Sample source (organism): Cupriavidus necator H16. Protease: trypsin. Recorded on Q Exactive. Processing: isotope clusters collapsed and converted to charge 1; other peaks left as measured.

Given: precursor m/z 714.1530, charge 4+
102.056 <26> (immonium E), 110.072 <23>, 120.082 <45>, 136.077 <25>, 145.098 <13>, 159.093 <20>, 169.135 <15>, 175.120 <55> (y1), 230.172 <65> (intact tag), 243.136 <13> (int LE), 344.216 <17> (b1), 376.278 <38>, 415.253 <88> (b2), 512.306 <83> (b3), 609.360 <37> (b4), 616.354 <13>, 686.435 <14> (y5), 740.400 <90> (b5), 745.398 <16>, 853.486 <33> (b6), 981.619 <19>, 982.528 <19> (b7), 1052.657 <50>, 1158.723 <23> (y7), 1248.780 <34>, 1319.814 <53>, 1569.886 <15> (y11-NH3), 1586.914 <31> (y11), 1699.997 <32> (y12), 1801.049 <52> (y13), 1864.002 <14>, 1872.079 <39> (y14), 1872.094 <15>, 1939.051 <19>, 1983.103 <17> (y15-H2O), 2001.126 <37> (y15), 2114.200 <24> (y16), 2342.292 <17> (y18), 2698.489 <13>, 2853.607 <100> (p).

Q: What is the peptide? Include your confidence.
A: (tmt)-NAPPMLEATLAEIDK(tmt)DREILR (99%)

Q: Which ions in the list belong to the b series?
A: b1, b2, b3, b4, b5, b6 and b7.